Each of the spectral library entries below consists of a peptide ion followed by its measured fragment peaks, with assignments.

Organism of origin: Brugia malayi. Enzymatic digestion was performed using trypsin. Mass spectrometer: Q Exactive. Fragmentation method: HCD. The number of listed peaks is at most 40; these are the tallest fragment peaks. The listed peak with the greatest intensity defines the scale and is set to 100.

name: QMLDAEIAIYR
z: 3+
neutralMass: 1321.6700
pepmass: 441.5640
mz_array: [101.071, 102.055, 116.070, 130.050, 136.075, 157.133, 158.092, 167.081, 175.118, 184.107, 185.128, 187.071, 201.087, 206.092, 214.100, 229.117, 232.111, 242.095, 249.159, 260.106, 300.154, 315.128, 316.113, 321.154, 338.181, 355.179, 356.163, 360.158, 373.189, 451.264, 470.205, 471.189, 505.274, 522.302, 541.241, 559.253, 635.384, 670.287, 688.294, 801.376]
intensity_array: [8, 23, 6, 7, 43, 28, 13, 21, 39, 11, 12, 7, 3, 17, 11, 10, 9, 16, 7, 9, 6, 6, 8, 37, 46, 7, 7, 7, 6, 63, 16, 9, 4, 100, 9, 9, 20, 12, 25, 4]
annotation: ["a1", "imm E", null, null, "imm Y", "internal IA-CO", "y1-NH3", null, "y1", null, "internal IA", "internal DA", "internal AE", null, null, "internal LD", "a2", "b2-H2O", null, "b2", "internal LDA", null, "internal DAE", "y2-NH3", "y2", "b3-H2O", "b3-NH3", "internal MLD", "b3", "y3", "b4-H2O", "b4-NH3", "y4-NH3", "y4", "b5-H2O", "b5", "y5", "b6-H2O", "b6", "b7"]
Confidence: near certain

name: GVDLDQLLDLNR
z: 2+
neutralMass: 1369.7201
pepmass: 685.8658
mz_array: [101.071, 102.055, 110.071, 120.080, 129.065, 129.102, 130.086, 136.075, 143.117, 147.112, 155.117, 157.096, 158.092, 159.091, 167.081, 169.096, 171.112, 173.128, 175.118, 183.112, 183.148, 185.164, 201.122, 229.117, 244.091, 272.122, 301.185, 355.158, 402.243, 517.270, 526.257, 630.352, 641.285, 718.335, 743.436, 854.464, 871.494, 885.498, 892.901, 986.521]
intensity_array: [24, 19, 53, 96, 18, 100, 27, 63, 15, 24, 18, 41, 16, 15, 16, 16, 13, 26, 35, 23, 15, 32, 45, 20, 17, 47, 16, 15, 39, 37, 19, 46, 17, 16, 33, 20, 23, 15, 23, 48]
annotation: ["imm Q", null, null, null, null, "a2", null, null, null, null, null, "b2", "y1-NH3", null, null, null, null, null, "y1", null, null, null, "internal DL-CO", "internal DL", "internal DQ", "b3", null, null, "y3", "y4", null, "y5", null, null, "y6", "b8", "y7", null, null, "y8"]
Confidence: near certain

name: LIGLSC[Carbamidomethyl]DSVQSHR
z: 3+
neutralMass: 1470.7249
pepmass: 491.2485
mz_array: [101.071, 105.066, 110.071, 120.080, 129.102, 130.086, 133.043, 136.075, 143.117, 157.060, 158.092, 171.112, 173.128, 175.118, 199.180, 201.122, 213.032, 225.097, 227.174, 240.133, 248.069, 252.144, 258.144, 272.086, 276.064, 284.195, 312.176, 363.095, 399.208, 494.715, 527.266, 538.231, 623.283, 626.333, 679.824, 713.365, 781.406, 828.391, 988.421, 1075.453]
intensity_array: [6, 26, 38, 10, 9, 6, 13, 12, 55, 7, 10, 22, 35, 42, 100, 12, 9, 12, 16, 6, 13, 6, 8, 7, 8, 7, 11, 15, 27, 8, 31, 27, 72, 15, 10, 30, 11, 30, 10, 16]
annotation: ["imm Q", null, "imm H", null, null, null, "imm C(cam)", null, "internal IG-CO", null, "y1-NH3", "internal IG", "internal LS-CO", "y1", "a2", "internal LS", null, "internal SH", "b2", "internal GLS-H2O", "internal SC[Carbamidomethyl]", null, "internal GLS", null, "internal C[Carbamidomethyl]D", "b3", "y2", "internal SC[Carbamidomethyl]D", "y3", "y8^2", "y4", "y9^2", "y11^2", "y5", "y12^2", "y6", null, "y7", "y8", "y9"]
Confidence: near certain

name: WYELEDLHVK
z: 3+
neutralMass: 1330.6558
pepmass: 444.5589
mz_array: [102.055, 107.049, 110.072, 115.054, 119.049, 120.081, 129.102, 130.065, 130.086, 132.081, 136.076, 147.113, 159.092, 167.055, 170.060, 175.119, 197.128, 209.140, 215.139, 237.134, 246.181, 251.121, 251.150, 260.107, 265.118, 293.113, 305.128, 322.155, 322.186, 333.124, 359.028, 366.177, 383.240, 438.883, 462.165, 496.324, 508.251, 611.351, 740.393, 853.477]
intensity_array: [27, 9, 83, 10, 12, 44, 12, 38, 13, 50, 100, 16, 84, 12, 84, 12, 15, 24, 15, 23, 11, 19, 14, 11, 18, 11, 26, 14, 10, 11, 53, 19, 17, 22, 8, 11, 9, 13, 13, 14]
annotation: ["imm E", null, "imm H", null, null, null, "y1-H2O", null, "y1-NH3", null, "imm Y", "y1", "imm W", null, null, null, null, "internal HV-CO", null, "internal HV", "y2", null, "internal LH", null, "internal YE-CO", "internal YE", null, "a2", null, null, null, "internal DLH", "y3", "precursor-NH3^3", null, "y4", null, "y5", "y6", "y7"]
Confidence: near certain

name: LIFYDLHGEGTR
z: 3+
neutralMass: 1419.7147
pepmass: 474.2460
mz_array: [102.055, 110.071, 120.081, 129.102, 136.075, 147.113, 157.133, 158.092, 163.991, 165.971, 182.002, 185.164, 197.997, 199.180, 201.122, 216.097, 226.154, 227.174, 235.107, 244.165, 261.958, 279.969, 283.143, 301.988, 303.020, 319.999, 321.995, 328.658, 333.186, 385.199, 426.165, 442.714, 519.251, 524.243, 524.747, 597.778, 601.363, 656.307, 769.393, 884.418]
intensity_array: [6, 59, 100, 14, 98, 16, 26, 14, 50, 24, 20, 7, 16, 67, 8, 8, 6, 8, 7, 66, 17, 16, 25, 9, 17, 41, 7, 21, 17, 8, 17, 6, 29, 7, 8, 59, 6, 22, 11, 18]
annotation: ["imm E", "imm H", "imm F", null, "imm Y", null, null, "y1-NH3", null, null, null, null, null, "a2", null, null, null, "b2", null, null, null, null, null, null, null, null, null, "y6^2", "y3", "y7^2", "internal FYD", "y8^2", "y5", "y9^2", "y9^2 M+1", "y10^2", null, "y6", "y7", "y8"]
Confidence: near certain

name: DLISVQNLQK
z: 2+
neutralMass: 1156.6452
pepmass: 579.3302
mz_array: [101.071, 129.101, 136.074, 141.101, 147.112, 157.132, 159.112, 165.054, 182.080, 183.112, 185.127, 185.164, 187.106, 201.122, 213.158, 228.132, 229.117, 240.132, 243.107, 253.116, 257.159, 258.143, 281.220, 284.194, 315.164, 326.241, 339.164, 342.200, 366.200, 369.283, 370.286, 397.278, 465.270, 502.294, 542.288, 613.326, 630.354, 729.420, 816.451, 929.536]
intensity_array: [7, 6, 7, 4, 5, 21, 6, 4, 23, 6, 39, 60, 4, 76, 100, 6, 37, 5, 7, 15, 6, 7, 4, 9, 4, 28, 4, 7, 13, 4, 4, 16, 8, 7, 4, 5, 10, 11, 44, 9]
annotation: ["imm Q", "y1-H2O", null, null, "y1", null, null, null, null, null, null, null, null, "a2", null, null, "b2", null, null, null, "y2-H2O", "y2-NH3", null, null, "internal SVQ", null, null, "b3", null, null, null, null, "y8^2", "y4", null, "y5-NH3", "y5", "y6", "y7", "y8"]
Confidence: near certain